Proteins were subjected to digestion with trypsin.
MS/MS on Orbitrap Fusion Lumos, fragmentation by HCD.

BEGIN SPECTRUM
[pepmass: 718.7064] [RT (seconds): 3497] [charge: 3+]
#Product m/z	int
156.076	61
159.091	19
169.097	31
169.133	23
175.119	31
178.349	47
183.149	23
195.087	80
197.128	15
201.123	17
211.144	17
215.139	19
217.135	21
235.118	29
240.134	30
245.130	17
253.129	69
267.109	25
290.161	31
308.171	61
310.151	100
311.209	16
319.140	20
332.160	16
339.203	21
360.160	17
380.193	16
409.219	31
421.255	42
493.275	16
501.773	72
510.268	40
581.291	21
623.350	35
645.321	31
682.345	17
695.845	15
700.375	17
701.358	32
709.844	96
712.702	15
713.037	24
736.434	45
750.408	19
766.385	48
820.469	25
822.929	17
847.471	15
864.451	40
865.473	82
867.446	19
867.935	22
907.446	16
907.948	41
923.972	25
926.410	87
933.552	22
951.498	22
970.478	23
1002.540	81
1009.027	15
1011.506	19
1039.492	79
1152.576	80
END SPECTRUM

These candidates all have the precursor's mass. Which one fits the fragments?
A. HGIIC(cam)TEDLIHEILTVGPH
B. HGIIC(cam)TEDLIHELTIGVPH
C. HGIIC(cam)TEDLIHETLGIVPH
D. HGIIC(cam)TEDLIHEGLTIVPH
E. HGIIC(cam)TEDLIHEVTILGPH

Best fit: A
Matched b and y ion counts: 26 for A, 23 for B, 20 for C, 20 for D and 21 for E.

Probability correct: 0.99
Annotated peaks:
m/z 310.151: y(3)
m/z 709.844: b(12)++
m/z 926.410: b(8)
m/z 865.473: y(8)
m/z 1002.540: y(9)
m/z 1152.576: b(10)
m/z 195.087: b(2)
m/z 1039.492: b(9)
m/z 501.773: y(9)++
m/z 253.129: y(2)
m/z 156.076: y(1)
m/z 308.171: b(3)
m/z 766.385: b(13)++
m/z 736.434: y(7)
m/z 421.255: b(4)
m/z 864.451: b(15)-H2O++
m/z 510.268: y(5)
m/z 623.350: y(6)
m/z 645.321: b(11)++
m/z 409.219: y(4)
m/z 290.161: b(3)-H2O
m/z 235.118: y(2)-H2O
m/z 923.972: y(16)++
m/z 267.109: internal HE
m/z 713.037: precursor-NH3+++
m/z 951.498: b(17)++
m/z 581.291: b(5)
m/z 867.446: y(15)++
m/z 215.139: internal LT
m/z 822.929: b(14)++
m/z 682.345: b(6)
m/z 201.123: internal TV
m/z 380.193: internal IHE
m/z 493.275: internal LIHE
m/z 847.471: y(8)-H2O
m/z 197.128: internal LT-H2O
m/z 712.702: precursor-H2O+++
m/z 1009.027: y(18)++